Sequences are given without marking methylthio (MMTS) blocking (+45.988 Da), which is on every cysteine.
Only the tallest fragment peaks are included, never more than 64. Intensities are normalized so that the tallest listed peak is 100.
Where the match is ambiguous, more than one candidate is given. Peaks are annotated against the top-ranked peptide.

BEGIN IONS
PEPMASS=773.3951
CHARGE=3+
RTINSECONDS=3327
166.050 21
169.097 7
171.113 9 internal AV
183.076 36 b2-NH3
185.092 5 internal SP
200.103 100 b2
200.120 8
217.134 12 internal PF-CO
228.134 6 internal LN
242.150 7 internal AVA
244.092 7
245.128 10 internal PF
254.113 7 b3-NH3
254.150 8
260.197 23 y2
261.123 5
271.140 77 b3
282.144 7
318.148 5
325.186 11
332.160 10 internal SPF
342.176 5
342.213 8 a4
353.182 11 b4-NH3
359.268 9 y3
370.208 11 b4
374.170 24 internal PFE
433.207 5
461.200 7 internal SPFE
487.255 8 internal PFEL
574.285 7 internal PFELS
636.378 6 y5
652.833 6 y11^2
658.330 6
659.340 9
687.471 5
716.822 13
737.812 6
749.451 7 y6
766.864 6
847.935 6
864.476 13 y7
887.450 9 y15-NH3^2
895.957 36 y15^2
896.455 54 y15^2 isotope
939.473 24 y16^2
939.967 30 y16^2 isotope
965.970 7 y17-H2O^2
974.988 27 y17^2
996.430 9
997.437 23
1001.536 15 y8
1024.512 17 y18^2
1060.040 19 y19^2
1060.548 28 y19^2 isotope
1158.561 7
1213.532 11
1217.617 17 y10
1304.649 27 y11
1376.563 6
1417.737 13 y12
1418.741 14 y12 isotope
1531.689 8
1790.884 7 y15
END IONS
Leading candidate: AQAVASPFELSSEHDLNYVIK
Reliability: 0.99
Theoretical neutral mass: 2317.1590 Da | Matched intensity: 79% | Measured neutral mass: 2317.163 Da

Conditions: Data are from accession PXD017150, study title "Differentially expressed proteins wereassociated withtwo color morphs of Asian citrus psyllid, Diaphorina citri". In terms of species, the sample is from Diaphorina citri. Proteolysis was carried out with trypsin. Run on Q Exactive.